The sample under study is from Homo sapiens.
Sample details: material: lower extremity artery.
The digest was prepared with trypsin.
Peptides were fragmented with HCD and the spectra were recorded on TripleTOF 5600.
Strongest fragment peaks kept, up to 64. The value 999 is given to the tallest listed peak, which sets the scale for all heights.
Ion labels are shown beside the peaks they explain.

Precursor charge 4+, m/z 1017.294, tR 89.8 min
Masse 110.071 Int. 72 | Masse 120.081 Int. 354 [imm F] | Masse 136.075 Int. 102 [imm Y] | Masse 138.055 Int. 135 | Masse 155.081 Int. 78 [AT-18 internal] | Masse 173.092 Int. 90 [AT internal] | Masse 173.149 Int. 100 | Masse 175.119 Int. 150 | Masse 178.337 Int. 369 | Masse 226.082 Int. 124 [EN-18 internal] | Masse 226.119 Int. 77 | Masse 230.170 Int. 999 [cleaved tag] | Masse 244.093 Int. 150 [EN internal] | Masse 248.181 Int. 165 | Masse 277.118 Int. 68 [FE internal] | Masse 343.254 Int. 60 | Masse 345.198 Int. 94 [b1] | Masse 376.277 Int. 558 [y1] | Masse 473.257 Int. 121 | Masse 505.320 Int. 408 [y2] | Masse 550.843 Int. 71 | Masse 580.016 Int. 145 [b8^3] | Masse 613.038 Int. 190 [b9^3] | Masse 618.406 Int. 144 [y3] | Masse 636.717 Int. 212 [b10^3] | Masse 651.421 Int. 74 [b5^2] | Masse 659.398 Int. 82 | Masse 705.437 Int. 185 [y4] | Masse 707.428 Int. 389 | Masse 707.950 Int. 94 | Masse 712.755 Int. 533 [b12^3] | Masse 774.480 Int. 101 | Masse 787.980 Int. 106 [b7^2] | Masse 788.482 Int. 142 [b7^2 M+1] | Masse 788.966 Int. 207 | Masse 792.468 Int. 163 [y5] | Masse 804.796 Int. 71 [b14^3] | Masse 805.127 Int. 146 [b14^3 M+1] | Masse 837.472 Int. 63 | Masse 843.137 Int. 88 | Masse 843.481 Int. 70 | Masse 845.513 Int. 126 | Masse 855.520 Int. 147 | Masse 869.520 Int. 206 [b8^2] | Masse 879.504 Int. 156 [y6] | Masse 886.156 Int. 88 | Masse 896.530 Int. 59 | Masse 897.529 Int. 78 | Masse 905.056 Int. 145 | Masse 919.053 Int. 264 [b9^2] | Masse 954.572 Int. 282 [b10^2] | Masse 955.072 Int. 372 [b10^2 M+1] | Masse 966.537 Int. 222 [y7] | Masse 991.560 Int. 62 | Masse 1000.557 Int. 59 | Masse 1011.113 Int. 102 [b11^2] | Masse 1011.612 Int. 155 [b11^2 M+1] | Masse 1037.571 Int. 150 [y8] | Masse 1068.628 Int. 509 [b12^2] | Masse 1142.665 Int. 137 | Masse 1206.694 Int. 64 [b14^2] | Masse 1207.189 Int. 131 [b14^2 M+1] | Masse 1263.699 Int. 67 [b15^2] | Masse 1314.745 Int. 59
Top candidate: [+229.1629]-DIK[+229.1629]EK[+229.1629]LC[+57.0215]YVALDFENEMATAASSSSLEK[+229.1629] [0.99]
PTMs: a TMT 6/10/11-plex tag on the N-terminus, a TMT 6/10/11-plex tag on K3, a TMT 6/10/11-plex tag on K5, carbamidomethylation on C7 and a TMT 6/10/11-plex tag on K28 | Elemental formula: C167[13C]16H297N37[15N]4O57S2 | Calculated mass: 4065.1462 Da | Matched intensity: 70% | Bond coverage: 18 of 27 | Measured neutral mass: 4065.147 Da | Residues the ladder does not order: I2-K5, L6-C7, F13-E14, E16-A20